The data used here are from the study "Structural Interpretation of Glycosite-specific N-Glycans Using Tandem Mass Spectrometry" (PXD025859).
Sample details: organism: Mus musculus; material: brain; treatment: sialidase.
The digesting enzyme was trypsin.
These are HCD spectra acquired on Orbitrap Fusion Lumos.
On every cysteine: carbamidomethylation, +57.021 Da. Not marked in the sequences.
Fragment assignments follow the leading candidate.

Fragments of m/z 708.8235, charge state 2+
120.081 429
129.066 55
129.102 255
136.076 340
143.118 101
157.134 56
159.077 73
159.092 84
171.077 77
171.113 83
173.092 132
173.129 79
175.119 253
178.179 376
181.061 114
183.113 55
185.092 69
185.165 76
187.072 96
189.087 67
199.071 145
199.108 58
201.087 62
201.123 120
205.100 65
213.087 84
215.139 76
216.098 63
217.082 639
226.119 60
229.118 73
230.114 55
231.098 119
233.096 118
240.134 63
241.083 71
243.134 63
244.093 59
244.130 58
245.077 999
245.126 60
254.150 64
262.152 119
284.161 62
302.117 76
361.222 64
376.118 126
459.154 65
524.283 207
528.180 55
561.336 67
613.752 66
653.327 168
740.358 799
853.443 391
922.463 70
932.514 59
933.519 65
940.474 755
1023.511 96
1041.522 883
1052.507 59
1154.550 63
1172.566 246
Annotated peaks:
- y1, 175.119
- y2, 262.152
- y3, 361.222
- y4, 524.283
- y5, 653.327
- y6, 740.358
- y7, 853.443
- y8, 940.474
- y9, 1041.522
- y10, 1172.566
- b2, 245.077
- b3, 376.118
- y2-NH3, 245.126
- y8-H2O, 922.463
- y9-H2O, 1023.511
- y10-H2O, 1154.550
- b4-H2O, 459.154
- a2, 217.082
- int TS-H2O, 171.077
- int SL-CO, 173.129
- int SL-H2O, 183.113
- int TS, 189.087
- int SL, 201.123
- int MT-CO, 205.100
- int MT, 233.096
- imm(Y), 136.076
First choice: DEMTSLSEYVSR [secure, 99%]
PTMs: none
Chemical formula: C58H93N15O24S
Theoretical neutral mass: 1415.6239 Da
Precursor error: +6.1 ppm
Intensity explained: 65%
Bond coverage: 10 of 11
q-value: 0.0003
Precursor neutral mass: 1415.632 Da
Specificity: one end was not made by the enzyme
Order not fixed by the main ion series: D1-E2